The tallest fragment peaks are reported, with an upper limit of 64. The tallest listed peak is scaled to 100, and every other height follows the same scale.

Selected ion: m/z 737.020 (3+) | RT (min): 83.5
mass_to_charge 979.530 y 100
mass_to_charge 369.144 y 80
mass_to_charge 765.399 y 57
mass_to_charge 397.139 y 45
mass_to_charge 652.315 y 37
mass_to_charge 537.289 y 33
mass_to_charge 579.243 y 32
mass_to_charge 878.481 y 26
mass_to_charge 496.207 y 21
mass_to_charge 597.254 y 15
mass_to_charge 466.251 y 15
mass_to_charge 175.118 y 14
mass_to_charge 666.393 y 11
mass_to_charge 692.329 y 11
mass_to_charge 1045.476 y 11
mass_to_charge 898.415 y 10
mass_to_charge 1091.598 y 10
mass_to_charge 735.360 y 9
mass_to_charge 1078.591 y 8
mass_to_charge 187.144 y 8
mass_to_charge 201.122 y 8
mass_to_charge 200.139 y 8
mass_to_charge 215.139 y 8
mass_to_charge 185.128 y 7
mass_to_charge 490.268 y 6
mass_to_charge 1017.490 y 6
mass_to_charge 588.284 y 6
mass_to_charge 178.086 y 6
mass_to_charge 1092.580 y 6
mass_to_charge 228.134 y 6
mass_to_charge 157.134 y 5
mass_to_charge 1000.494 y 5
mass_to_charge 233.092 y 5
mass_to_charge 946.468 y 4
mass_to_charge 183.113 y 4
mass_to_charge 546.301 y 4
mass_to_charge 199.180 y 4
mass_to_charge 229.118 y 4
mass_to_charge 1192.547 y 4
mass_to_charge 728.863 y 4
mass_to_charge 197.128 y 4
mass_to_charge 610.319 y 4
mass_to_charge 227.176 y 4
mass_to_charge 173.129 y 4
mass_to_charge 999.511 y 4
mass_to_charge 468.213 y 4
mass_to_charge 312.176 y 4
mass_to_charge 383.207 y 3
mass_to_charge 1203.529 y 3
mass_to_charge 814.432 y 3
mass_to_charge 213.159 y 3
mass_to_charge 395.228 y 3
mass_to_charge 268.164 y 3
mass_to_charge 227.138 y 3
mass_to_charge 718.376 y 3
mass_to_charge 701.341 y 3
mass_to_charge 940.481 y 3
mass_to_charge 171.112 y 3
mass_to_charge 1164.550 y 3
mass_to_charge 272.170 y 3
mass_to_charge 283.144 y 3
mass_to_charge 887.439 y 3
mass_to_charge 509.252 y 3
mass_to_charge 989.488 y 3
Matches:
- KFAELENNAFFYFFEHR | 90%
PTMs: none | Elemental formula: C107H141N25O27 | Theoretical neutral mass: 2208.0429 Da | Share of listed intensity explained: 11% | Backbone bonds with an ion: 9 of 16 | Taxon: Mus musculus | Measured neutral mass: 2208.038 Da | Order not fixed by the main ion series: K1-E6, F14-E15
What each peak is: 175.118 is y1 | 312.176 is y2 | 509.252 is b9²⁺ | 588.284 is y4 | 701.341 is b6-NH3 | 718.376 is b6 | 735.360 is y5 | 898.415 is y6 | 946.468 is b8 | 1017.490 is b9 | 1045.476 is y7 | 1164.550 is b10 | 1192.547 is y8

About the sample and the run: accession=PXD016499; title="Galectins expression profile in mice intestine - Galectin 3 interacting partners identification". The biological source of the sample is Mus musculus. The digestion used trypsin. The experiment used HCD for fragmentation.